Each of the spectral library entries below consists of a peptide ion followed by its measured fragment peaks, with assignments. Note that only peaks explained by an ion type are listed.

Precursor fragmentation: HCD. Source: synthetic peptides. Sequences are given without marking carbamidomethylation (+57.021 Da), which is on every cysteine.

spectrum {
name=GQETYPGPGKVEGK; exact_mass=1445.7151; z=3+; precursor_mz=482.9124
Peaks
[129.10, 38] (y(1)-H2O+)
[136.08, 177] (Y immonium)
[147.11, 15] (y(1)+)
[158.09, 28] (a(2)+)
[169.06, 262] (b(2)-NH3+)
[186.09, 476] (b(2)+)
[204.13, 97] (y(2)+)
[213.09, 53] (internal ET-H2O)
[231.10, 40] (internal ET)
[237.12, 71] (internal TY-CO)
[265.12, 34] (internal TY)
[298.10, 55] (b(3)-NH3+)
[315.13, 58] (b(3)+)
[315.17, 13] (y(3)-H2O+)
[333.18, 16] (y(3)+)
[357.71, 51] (y(7)++)
[376.15, 83] (internal ETY-H2O)
[386.22, 45] (y(8)++)
[394.16, 27] (internal ETY)
[399.15, 16] (b(4)-NH3+)
[425.74, 28] (y(9)-H2O++)
[432.25, 22] (y(4)+)
[434.75, 879] (y(9)++)
[437.25, 18] (internal PGPGK)
[463.91, 18] (y(13)+++)
[476.91, 57] (parent-H2O+++)
[477.24, 411] (parent-NH3+++)
[507.27, 22] (y(10)-H2O++)
[516.28, 295] (y(10)++)
[557.80, 17] (y(11)-H2O++)
[566.80, 384] (y(11)++)
[617.36, 13] (y(6)+)
[622.32, 389] (y(12)-H2O++)
[631.33, 999] (y(12)++)
[686.84, 114] (y(13)-NH3++)
[714.42, 49] (y(7)+)
[771.44, 50] (y(8)+)
[868.49, 312] (y(9)+)
[1031.55, 15] (y(10)+)
}
ID confidence: almost certain

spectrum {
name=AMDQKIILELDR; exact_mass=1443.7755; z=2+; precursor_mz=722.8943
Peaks
[485.27, 59] (internal DQKI)
[557.23, 39] (b(5)-NH3+)
[645.37, 366] (y(5)+)
[669.34, 73] (b(6)-H2O+)
[871.52, 999] (y(7)+)
[913.51, 47] (b(8)+)
[999.62, 301] (y(8)+)
[1042.55, 25] (b(9)+)
[1127.68, 46] (y(9)+)
[1242.72, 50] (y(10)+)
}
ID confidence: highly likely

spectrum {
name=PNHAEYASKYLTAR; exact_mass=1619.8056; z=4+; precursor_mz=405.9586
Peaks
[110.07, 85] (H immonium)
[136.08, 512] (Y immonium)
[173.09, 48] (internal TA)
[175.09, 79] (b(3)++)
[175.12, 72] (y(1)+)
[198.12, 35] (internal SK-H2O)
[201.09, 62] (internal AE)
[207.11, 38] (internal YA-CO)
[210.60, 135] (b(4)++)
[216.13, 163] (internal SK)
[230.65, 43] (y(4)++)
[235.11, 43] (internal YA)
[246.16, 128] (y(2)+)
[249.16, 125] (internal YL-CO)
[252.11, 28] (internal NH)
[266.61, 23] (b(5)-NH3++)
[275.12, 624] (b(5)++)
[277.15, 62] (internal YL)
[303.18, 66] (y(5)-H2O++)
[312.18, 171] (y(5)++)
[333.50, 47] (b(9)+++)
[347.20, 908] (y(3)+)
[349.16, 306] (b(3)+)
[356.66, 174] (b(6)++)
[358.20, 89] (y(9)+++)
[376.23, 74] (y(6)++)
[387.85, 253] (b(10)+++)
[392.17, 99] (b(7)++)
[401.46, 825] (parent-H2O++++)
[401.71, 999] (parent-NH3++++)
[419.74, 301] (y(7)++)
[420.20, 102] (b(4)+)
[424.89, 31] (y(11)+++)
[425.23, 33] (y(11)+++ iso1)
[425.55, 141] (b(11)+++)
[426.69, 28] (b(8)-H2O++)
[435.69, 50] (b(8)++)
[442.28, 28] (y(4)-H2O+)
[446.26, 57] (y(8)-H2O++)
[450.23, 59] (internal YASK)
[452.19, 27] (internal NHAE)
[455.26, 629] (y(8)++)
[460.29, 814] (y(4)+)
[470.58, 66] (y(12)+++)
[490.73, 56] (b(9)-H2O++)
[499.74, 155] (b(9)++)
[508.59, 507] (y(13)+++)
[527.79, 56] (y(9)-H2O++)
[531.23, 22] (b(5)-H2O+)
[532.22, 27] (b(5)-NH3+)
[536.79, 976] (y(9)++)
[549.24, 281] (b(5)+)
[572.27, 49] (b(10)-H2O++)
[572.76, 40] (b(10)-NH3++)
[581.27, 87] (b(10)++)
[592.31, 112] (y(10)-H2O++)
[601.32, 209] (y(10)++)
[623.35, 432] (y(5)+)
[636.84, 82] (y(11)++)
[712.31, 99] (b(6)+)
[751.45, 26] (y(6)+)
[783.34, 99] (b(7)+)
[838.48, 50] (y(7)+)
[852.36, 31] (b(8)-H2O+)
[870.38, 104] (b(8)+)
}
ID confidence: almost certain

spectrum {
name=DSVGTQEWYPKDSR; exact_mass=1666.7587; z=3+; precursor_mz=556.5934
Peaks
[175.07, 89] (a(2)+)
[175.12, 10] (y(1)+)
[185.06, 15] (b(2)-H2O+)
[203.07, 121] (b(2)+)
[262.15, 159] (y(2)+)
[274.14, 13] (a(3)+)
[284.12, 168] (b(3)-H2O+)
[301.67, 19] (y(5)++)
[302.13, 29] (b(3)+)
[359.16, 21] (b(4)+)
[383.20, 28] (y(6)++)
[416.18, 17] (internal GTQE)
[476.24, 17] (y(7)++)
[489.24, 76] (y(12)+++)
[540.76, 43] (y(8)++)
[550.59, 55] (parent-H2O+++)
[595.78, 17] (y(9)-H2O++)
[596.28, 27] (y(9)-NH3++)
[602.33, 98] (y(5)+)
[604.79, 83] (y(9)++)
[655.31, 135] (y(10)++)
[674.82, 154] (y(11)-H2O++)
[683.82, 999] (y(11)++)
[724.35, 33] (y(12)-H2O++)
[724.85, 34] (y(12)-H2O++ iso1)
[733.36, 219] (y(12)++)
[765.39, 44] (y(6)+)
[951.47, 31] (y(7)+)
[1080.51, 18] (y(8)+)
}
ID confidence: almost certain